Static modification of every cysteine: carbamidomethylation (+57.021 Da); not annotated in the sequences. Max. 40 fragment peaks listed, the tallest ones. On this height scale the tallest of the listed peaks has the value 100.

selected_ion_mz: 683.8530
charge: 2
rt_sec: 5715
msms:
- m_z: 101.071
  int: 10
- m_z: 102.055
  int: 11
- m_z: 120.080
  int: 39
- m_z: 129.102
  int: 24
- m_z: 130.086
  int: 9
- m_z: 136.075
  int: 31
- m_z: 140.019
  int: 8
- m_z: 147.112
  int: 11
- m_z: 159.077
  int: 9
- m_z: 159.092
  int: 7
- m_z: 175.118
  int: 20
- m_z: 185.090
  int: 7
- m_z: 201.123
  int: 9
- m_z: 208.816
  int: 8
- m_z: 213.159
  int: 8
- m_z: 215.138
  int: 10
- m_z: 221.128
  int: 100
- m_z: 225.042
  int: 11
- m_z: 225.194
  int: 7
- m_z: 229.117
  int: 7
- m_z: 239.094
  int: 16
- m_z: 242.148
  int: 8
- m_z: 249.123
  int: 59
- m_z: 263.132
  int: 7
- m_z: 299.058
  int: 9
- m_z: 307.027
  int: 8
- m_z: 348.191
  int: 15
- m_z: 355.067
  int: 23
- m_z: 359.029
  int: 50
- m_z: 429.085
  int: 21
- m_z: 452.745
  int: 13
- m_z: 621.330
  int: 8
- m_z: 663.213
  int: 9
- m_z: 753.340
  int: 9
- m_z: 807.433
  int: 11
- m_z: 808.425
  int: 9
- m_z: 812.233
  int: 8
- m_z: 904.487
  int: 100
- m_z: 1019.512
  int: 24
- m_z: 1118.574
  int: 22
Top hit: TFVDPSVEFGLR
Est. probability: 0.99
Theoretical neutral mass: 1365.6929 Da | Precursor mass error: -1.0 ppm | Intensity explained: 57% | Residues whose order the peaks leave open: T1-F2, S6-V7, E8-L11
Peak labels: {"102.055": "imm(E)", "120.080": "imm(F)", "175.118": "y1", "185.090": "int PS", "201.123": "int VE-CO", "221.128": "a2", "229.117": "int VE", "249.123": "b2", "348.191": "b3", "452.745": "y8++", "621.330": "y5", "807.433": "y7", "904.487": "y8", "1019.512": "y9", "1118.574": "y10"}

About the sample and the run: Metaproteomics of free-living bacterioplankton (0.2–3 µm) during a North Sea spring phytoplankton bloom, sampled at 7 am and 9 pm on three consecutive days to resolve semi-diurnal changes, plus single morning samples six days before and four days after to capture longer-term changes. Each filter was analysed in replicate by gel fractionation LC-MS/MS. Sample conditions: organism: bacterioplankton community (unclassified bacteria); material: seawater, 0.2-3 µm filter fraction (free-living bacteria); setting: coastal North Sea, 1 m depth, spring phytoplankton bloom; time: sampling day 7; time of day: 9 pm (late); fraction: gel slice 19. Cleavage enzyme: trypsin. Measured on Q Exactive (HCD).